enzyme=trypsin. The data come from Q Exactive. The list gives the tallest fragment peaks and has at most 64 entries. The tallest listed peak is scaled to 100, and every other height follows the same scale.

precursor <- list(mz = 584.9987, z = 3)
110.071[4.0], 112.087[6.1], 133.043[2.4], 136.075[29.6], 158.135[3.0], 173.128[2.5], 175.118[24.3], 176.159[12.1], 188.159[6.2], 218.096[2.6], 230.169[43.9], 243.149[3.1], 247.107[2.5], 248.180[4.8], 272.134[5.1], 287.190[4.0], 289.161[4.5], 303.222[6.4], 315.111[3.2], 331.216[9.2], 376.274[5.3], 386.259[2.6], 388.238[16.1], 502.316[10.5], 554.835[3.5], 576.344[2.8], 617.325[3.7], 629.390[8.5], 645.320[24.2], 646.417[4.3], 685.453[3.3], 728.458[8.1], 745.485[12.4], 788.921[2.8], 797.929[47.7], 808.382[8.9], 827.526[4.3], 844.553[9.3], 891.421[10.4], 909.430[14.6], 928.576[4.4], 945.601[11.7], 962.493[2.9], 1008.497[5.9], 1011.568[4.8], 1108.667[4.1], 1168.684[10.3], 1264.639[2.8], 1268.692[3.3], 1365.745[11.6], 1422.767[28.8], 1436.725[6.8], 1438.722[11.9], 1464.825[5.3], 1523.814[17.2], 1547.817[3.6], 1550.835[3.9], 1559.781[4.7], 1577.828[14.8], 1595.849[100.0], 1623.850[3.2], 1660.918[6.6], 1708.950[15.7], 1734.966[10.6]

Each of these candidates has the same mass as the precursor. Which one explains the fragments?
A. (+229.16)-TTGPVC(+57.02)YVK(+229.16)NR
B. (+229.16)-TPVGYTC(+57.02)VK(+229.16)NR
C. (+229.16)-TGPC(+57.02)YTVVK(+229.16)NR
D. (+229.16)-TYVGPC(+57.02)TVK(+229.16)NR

Candidate C, (+229.16)-TGPC(+57.02)YTVVK(+229.16)NR.

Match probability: 99%
Fragment ions: 112.087: imm R-NH3, 133.043: imm C(cam), 136.075: imm Y, 175.118: y1, 230.169: intact tag, 272.134: y2-NH3, 289.161: y2, 303.222: a1, 315.111: internal-GPC(+57.02), 331.216: b1, 388.238: b2, 554.835: y7^2, 617.325: a4, 629.390: y3-NH3, 645.320: b4, 646.417: y3, 728.458: y4-NH3, 745.485: y4, 808.382: b5, 827.526: y5-NH3, 844.553: y5, 891.421: b6-H2O, 909.430: b6, 928.576: y6-NH3, 945.601: y6, 1008.497: b7, 1108.667: y7, 1268.692: y8, 1365.745: y9, 1422.767: y10, 1464.825: b9